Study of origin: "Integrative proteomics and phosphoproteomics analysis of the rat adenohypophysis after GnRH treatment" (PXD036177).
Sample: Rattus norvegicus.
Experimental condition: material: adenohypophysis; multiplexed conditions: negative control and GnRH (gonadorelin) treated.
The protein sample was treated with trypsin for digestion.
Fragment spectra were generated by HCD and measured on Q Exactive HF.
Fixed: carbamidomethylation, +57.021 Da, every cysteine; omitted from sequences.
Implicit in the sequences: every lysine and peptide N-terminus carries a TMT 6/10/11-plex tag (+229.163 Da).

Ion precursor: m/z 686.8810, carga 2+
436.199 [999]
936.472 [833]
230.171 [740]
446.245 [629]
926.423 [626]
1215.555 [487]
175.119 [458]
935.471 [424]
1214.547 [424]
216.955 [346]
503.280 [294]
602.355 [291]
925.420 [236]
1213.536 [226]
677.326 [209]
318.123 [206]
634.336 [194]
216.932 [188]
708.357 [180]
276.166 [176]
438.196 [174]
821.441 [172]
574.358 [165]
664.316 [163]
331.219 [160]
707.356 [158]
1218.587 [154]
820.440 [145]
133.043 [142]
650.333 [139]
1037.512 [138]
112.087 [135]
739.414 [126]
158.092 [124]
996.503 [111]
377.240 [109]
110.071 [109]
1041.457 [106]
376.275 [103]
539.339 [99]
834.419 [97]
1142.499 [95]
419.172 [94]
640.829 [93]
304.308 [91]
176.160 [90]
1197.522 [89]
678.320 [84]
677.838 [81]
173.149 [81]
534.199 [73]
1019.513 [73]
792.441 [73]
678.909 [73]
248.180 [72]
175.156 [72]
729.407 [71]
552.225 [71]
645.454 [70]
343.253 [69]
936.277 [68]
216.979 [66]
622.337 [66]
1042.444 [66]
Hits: {"FQEAEYK": "90%"}
Modifications: only the fixed ones
Formula: C58[13C]8H99N11[15N]2O18
Calculated monoisotopic mass: 1371.7440 Da
Error: +2.5 ppm
Explained intensity: 12%
Bonds covered: 4 of 6
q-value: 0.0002
Measured neutral mass: 1371.747 Da
Peak annotations: 230.171 (whole tag); 376.275 (y1); 377.240 (b1); 539.339 (y2); 634.336 (b3); 739.414 (y4); 834.419 (b5); 996.503 (y6)
Likely also present: TDGFGIDTCR (2+, m/z 685.83): 175.119 (y1); 436.199 (y3); 446.245 (b2); 650.333 (b4); 707.356 (b5); 820.440 (b6); 925.420 (y8); 935.471 (b7)